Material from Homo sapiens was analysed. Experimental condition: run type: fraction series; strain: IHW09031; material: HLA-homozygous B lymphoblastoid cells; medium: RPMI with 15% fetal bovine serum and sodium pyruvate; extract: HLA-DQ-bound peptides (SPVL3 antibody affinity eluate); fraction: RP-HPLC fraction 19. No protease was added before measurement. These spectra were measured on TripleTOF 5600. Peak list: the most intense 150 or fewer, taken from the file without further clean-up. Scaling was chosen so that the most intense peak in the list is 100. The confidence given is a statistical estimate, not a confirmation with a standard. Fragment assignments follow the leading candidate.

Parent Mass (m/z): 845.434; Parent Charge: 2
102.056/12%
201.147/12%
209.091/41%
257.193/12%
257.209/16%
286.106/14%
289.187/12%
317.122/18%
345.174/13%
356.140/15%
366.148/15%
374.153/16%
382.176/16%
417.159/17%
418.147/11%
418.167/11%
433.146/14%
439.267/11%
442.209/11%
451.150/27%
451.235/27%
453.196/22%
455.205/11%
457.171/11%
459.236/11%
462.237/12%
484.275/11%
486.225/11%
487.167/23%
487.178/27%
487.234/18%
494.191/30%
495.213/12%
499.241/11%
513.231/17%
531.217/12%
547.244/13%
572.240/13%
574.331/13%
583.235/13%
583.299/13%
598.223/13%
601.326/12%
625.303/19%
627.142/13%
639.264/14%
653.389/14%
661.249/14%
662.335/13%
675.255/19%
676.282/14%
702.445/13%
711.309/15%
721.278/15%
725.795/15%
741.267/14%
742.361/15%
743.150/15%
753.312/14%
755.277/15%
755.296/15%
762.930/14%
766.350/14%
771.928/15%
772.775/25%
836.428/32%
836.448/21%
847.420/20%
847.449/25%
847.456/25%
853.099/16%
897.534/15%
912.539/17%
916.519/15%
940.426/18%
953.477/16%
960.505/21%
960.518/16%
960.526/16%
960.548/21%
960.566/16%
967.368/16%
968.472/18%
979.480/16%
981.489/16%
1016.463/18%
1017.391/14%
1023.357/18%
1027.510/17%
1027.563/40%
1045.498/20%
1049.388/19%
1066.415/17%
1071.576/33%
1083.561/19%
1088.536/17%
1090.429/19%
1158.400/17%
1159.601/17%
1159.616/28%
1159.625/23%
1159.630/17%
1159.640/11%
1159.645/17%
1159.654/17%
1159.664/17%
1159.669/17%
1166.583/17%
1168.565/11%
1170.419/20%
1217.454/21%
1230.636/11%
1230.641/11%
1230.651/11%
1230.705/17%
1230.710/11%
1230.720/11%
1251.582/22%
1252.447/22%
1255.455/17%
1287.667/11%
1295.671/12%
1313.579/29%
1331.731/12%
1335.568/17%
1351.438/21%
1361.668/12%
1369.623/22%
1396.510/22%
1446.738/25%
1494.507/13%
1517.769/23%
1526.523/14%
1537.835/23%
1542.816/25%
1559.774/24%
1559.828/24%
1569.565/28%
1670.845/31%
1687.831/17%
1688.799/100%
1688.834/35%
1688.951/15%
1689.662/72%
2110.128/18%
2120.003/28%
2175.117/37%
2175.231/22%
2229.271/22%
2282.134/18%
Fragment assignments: immonium E 102.056 | b5-18 442.209 | y3 462.237 | b6-18 513.231 | y4-17 601.326 | b14^2+ 771.928 | precursor-18^2+ 836.428 | y6 847.449 | y7 960.526 | y8-17 1071.576 | y9 1159.625 | y10 1230.651 | y11 1331.731 | y12 1446.738 | y13 1517.769 | b14 1542.816
Peptide: TAADTAAQITQRKWE
Match confidence: very likely, 90%
Theoretical neutral mass: 1688.8482 Da | Bond coverage: 9 of 14 | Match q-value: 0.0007 | From protein: HLA class I histocompatibility antigen, B alpha chain (HLA-B, P01889) | Location: 158-172 | Organism: Homo sapiens | Measured neutral mass: 1688.853 Da | Residues the ladder does not order: T1-A2, A7-Q8, T10-R12, K13-W14